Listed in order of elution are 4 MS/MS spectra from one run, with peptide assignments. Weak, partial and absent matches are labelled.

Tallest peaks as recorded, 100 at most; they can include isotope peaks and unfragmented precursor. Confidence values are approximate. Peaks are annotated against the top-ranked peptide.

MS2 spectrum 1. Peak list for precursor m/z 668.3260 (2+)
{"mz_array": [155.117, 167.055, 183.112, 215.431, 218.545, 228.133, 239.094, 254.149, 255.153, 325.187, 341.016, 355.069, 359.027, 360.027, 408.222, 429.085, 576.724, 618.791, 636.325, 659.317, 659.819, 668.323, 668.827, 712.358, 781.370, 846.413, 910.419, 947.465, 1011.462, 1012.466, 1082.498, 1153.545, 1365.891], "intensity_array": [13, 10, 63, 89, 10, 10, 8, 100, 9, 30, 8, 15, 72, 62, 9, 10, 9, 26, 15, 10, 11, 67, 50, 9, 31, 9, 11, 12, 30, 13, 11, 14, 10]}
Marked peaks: none
ID: no confident match

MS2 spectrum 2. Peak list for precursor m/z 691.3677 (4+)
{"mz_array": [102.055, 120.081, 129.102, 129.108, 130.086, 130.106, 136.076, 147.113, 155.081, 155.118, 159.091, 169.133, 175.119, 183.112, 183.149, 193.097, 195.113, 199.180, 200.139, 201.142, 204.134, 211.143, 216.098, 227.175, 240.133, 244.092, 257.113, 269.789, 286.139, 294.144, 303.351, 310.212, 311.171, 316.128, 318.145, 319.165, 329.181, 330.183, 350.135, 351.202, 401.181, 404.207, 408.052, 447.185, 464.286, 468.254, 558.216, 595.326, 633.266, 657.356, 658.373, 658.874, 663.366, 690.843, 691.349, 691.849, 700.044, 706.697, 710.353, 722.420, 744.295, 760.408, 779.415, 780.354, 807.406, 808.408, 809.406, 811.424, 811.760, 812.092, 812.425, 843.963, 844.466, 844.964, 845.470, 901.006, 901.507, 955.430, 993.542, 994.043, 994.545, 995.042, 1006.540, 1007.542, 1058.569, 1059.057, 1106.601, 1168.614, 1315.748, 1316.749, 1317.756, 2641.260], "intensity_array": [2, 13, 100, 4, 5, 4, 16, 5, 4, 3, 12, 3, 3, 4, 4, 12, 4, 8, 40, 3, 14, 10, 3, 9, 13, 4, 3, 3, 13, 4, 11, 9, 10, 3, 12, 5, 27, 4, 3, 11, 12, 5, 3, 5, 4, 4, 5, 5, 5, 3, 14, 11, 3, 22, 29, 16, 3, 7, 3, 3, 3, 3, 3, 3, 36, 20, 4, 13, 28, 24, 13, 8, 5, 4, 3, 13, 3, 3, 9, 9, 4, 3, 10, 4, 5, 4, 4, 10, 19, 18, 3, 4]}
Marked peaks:
102.06 imm E
120.08 imm F
129.10 y1-H2O
130.09 y1-NH3
130.11 y1-H2O iso1
136.08 imm Y
147.11 y1
155.08 internal PG
159.09 imm W
183.11 b2-NH3
183.15 internal PL-CO
200.14 b2
201.14 b2 iso1
204.13 y2
211.14 internal PL
216.10 internal NE-CO
244.09 internal NE
310.21 internal PLV
311.17 b3-H2O
316.13 internal EW
318.15 internal PGY
329.18 b3
330.18 b3 iso1
350.14 internal GYE
351.20 y3
404.21 y7 2+
447.19 internal EPGY
464.29 y4
468.25 y8 2+
595.33 y5
633.27 internal PGYEW
658.37 y12 2+
658.87 y12 2+ iso1
710.35 y6
722.42 y13 2+
807.41 y7
808.41 y7 iso1
809.41 y7 iso2
811.42 y21 3+
811.76 y21 3+ iso1
812.09 y21 3+ iso2
812.43 y21 3+ iso3
843.96 y15 2+
844.47 y15 2+ iso1
844.96 y15 2+ iso2
845.47 y15 2+ iso3
993.54 y17 2+
994.04 y17 2+ iso1
994.55 y17 2+ iso2
995.04 y17 2+ iso3
1006.54 y9
1007.54 y9 iso1
1315.75 y12
1316.75 y12 iso1
1317.76 y12 iso2
ID: AKEPGYEWLNEKPLVAKPDMLFGK isolated at M+2
Conf.: secure, 99%
Not ruled out: none close
Cleavages seen: 15 of 23

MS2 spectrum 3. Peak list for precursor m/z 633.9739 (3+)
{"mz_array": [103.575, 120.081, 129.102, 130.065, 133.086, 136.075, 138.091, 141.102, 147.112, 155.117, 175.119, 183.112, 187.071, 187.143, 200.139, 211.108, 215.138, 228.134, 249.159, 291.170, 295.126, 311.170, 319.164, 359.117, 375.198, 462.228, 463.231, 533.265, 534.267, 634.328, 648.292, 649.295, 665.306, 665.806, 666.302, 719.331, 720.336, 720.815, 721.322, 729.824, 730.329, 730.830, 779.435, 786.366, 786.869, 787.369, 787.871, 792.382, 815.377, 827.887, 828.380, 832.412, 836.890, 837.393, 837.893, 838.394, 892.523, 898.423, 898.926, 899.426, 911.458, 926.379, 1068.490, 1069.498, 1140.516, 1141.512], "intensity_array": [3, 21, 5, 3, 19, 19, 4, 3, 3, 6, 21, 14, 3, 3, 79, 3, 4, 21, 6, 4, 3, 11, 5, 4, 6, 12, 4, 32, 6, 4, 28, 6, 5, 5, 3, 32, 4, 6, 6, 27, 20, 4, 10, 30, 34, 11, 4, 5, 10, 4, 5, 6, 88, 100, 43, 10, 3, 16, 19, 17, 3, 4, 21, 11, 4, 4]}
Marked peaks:
120.08 imm F
175.12 y1
187.07 internal AD
187.14 internal LT-CO
200.14 a2
211.11 b2-NH3
215.14 internal LT
228.13 b2
311.17 b3-H2O
375.20 y3
462.23 y4
463.23 y4 iso1
533.27 y5
534.27 y5 iso1
648.29 y6
649.30 y6 iso1
665.31 y12 2+
665.81 y12 2+ iso1
666.30 y12 2+ iso2
719.33 y7
720.34 y7 iso1
720.82 y13-H2O 2+
721.32 y13-H2O 2+ iso1
729.82 y13 2+
730.33 y13 2+ iso1
730.83 y13 2+ iso2
786.37 y14 2+
786.87 y14 2+ iso1
787.37 y14 2+ iso2
787.87 y14 2+ iso3
827.89 y15-H2O 2+
828.38 y15-NH3 2+
832.41 y8
836.89 y15 2+
837.39 y15 2+ iso1
837.89 y15 2+ iso2
838.39 y15 2+ iso3
1068.49 b9
1069.50 b9 iso1
ID: NLTIEQAFELADASAER + a sodium ion in place of a proton (+21.982 Da) (site open)
Conf.: probable, 90%
Not ruled out: none close

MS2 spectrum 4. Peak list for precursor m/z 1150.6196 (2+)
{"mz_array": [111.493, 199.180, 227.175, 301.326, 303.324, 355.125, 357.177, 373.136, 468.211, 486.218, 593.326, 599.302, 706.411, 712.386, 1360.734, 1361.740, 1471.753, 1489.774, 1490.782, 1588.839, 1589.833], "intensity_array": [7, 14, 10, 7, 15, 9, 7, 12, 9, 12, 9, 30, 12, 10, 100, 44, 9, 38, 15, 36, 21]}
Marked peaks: none
ID: not identified

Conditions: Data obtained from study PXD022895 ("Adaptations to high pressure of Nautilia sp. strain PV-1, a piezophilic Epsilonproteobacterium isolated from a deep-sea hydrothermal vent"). Origin (species): Nautilia sp. PV-1. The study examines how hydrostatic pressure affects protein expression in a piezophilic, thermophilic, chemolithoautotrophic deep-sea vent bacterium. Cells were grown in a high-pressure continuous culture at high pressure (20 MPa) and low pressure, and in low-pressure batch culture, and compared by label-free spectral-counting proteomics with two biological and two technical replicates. The sample: strain: PV-1; material: cells; genome: NZ_CP026530. Enzyme: trypsin. The instrument in this experiment was Q Exactive HF.